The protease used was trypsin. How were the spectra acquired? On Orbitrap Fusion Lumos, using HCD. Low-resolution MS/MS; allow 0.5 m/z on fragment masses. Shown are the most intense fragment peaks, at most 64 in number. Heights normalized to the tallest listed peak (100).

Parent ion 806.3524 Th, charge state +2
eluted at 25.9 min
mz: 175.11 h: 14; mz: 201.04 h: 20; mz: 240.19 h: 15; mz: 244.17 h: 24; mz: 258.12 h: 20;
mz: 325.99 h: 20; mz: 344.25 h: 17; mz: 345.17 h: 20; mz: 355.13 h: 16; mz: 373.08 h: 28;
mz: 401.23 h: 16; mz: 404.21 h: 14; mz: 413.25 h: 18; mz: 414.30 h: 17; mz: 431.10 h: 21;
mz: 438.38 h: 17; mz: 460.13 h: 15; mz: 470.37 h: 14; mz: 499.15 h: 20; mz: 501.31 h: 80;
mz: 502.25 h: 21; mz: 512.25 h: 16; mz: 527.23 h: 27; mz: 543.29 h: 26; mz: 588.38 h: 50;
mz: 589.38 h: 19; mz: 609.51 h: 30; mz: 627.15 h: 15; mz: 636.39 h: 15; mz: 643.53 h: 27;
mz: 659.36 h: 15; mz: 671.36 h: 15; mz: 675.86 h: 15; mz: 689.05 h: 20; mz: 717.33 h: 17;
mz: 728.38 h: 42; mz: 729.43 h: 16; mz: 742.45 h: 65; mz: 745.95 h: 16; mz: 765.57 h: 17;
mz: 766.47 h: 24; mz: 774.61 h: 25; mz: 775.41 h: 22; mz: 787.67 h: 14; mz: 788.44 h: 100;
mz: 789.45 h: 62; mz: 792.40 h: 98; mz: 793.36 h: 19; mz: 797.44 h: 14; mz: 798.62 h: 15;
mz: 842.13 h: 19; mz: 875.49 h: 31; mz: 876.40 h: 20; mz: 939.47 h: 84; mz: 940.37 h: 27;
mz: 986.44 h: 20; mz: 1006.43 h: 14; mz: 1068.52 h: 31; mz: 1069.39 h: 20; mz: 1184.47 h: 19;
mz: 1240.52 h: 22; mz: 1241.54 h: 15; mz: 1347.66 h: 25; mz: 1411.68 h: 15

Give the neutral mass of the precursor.
First m/z − 1.00728, then × 2: 1610.690 Da.

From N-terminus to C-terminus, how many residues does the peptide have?
15 residues in total.

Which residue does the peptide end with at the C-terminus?
Lysine, symbol K.

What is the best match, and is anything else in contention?
LSGNGDEFGM[+15.9949]SPEQK (99%)

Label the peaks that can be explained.
201.04 [b2+]; 240.19 [b3-H2O+]; 258.12 [b3+]; 344.25 [a4+]; 355.13 [b4-NH3+]; 401.23 [a5+]; 404.21 [y3+]; 470.37 [y8++]; 501.31 [y4+]; 502.25 [y4+ iso1]; 527.23 [b6-NH3+]; 588.38 [y5+]; 589.38 [y5+ iso1]; 717.33 [y6-H2O+]; 792.40 [y7+]; 793.36 [y7+ iso1]; 797.44 [prec-H2O++]; 939.47 [y8+]; 940.37 [y8+ iso1]; 1006.43 [b10-H2O+]; 1068.52 [y9+]; 1069.39 [y9+ iso1]; 1240.52 [y11+]; 1241.54 [y11+ iso1]; 1411.68 [y13+]

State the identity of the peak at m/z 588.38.
The signal at m/z 588.38 corresponds to y5+, namely the last 5 residues (SPEQK), charge 1+.

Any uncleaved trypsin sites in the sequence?
No, none.

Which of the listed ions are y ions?
y3, y4, y5, y7, y8, y9, y11 and y13.